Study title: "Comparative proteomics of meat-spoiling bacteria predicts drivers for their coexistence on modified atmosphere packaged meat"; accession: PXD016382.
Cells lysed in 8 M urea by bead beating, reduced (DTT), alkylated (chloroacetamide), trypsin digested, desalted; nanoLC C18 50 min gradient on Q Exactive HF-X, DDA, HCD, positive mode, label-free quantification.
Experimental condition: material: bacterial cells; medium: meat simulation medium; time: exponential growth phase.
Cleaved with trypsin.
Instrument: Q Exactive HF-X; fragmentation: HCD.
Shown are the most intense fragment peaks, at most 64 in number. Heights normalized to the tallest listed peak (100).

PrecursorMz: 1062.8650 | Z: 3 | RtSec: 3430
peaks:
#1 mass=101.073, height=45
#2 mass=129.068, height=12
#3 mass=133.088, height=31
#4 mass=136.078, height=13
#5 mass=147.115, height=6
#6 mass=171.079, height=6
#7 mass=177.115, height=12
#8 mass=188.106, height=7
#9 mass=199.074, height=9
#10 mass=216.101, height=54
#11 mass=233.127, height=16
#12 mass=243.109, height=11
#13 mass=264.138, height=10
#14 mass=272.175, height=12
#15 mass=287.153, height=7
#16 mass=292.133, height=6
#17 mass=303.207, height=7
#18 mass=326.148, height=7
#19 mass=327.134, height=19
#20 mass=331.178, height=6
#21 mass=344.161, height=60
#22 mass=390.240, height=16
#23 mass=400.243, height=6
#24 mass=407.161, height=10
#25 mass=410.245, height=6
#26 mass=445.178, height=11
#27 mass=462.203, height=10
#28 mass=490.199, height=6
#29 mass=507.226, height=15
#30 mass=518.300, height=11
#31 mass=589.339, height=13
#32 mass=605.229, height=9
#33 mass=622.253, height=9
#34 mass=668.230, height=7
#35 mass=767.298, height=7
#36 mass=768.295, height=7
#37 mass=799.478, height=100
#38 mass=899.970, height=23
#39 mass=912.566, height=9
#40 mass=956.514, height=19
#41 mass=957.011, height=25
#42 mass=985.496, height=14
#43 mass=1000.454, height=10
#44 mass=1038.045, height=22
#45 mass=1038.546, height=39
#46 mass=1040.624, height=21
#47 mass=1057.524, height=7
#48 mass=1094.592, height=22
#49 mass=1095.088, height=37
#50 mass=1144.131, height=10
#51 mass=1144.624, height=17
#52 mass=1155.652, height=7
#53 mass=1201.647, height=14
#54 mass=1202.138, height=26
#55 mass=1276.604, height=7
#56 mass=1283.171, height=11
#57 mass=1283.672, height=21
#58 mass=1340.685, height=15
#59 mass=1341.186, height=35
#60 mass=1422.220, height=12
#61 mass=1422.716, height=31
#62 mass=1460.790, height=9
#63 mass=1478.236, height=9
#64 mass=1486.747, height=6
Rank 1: TNQYDYDVLYLGSGHGTFDGAIPLAQSGVK, probability 99%
PTMs: none
Elemental formula: C143H212N36O47
Intensity explained: 80%
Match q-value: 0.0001
Residues whose order the peaks leave open: T1-N2, G12-H15, G16-F18, G20-A21, P23-L24, G28-V29
Peak identities: 147.115 y1, 303.207 y3, 390.240 y4, 518.300 y5, 589.339 y6, 799.478 y8, 400.243 y8^2, 912.566 y9, 1040.624 y11, 1155.652 y12, 1460.790 y15, 899.970 y19^2, 956.514 y20^2, 1038.045 y21^2, 1094.592 y22^2, 1144.131 y23^2, 1201.647 y24^2, 1283.171 y25^2, 1340.685 y26^2, 1422.220 y27^2, 216.101 b2, 344.161 b3, 507.226 b4, 622.253 b5, 199.074 b2-17, 326.148 b3-18, 327.134 b3-17, 490.199 b4-17, 605.229 b5-17, 768.295 b6-17, 188.106 a2, 129.068 internal-GA, 264.138 internal-QY-28, 292.133 internal-QY, 407.161 internal-QYD, 410.245 internal-PLAQ, 101.073 imm Q, 136.078 imm Y, 957.011 y20^2+i, 1038.546 y21^2+i, 1095.088 y22^2+i, 1144.624 y23^2+i, 1283.672 y25^2+i, 1341.186 y26^2+i, 1422.716 y27^2+i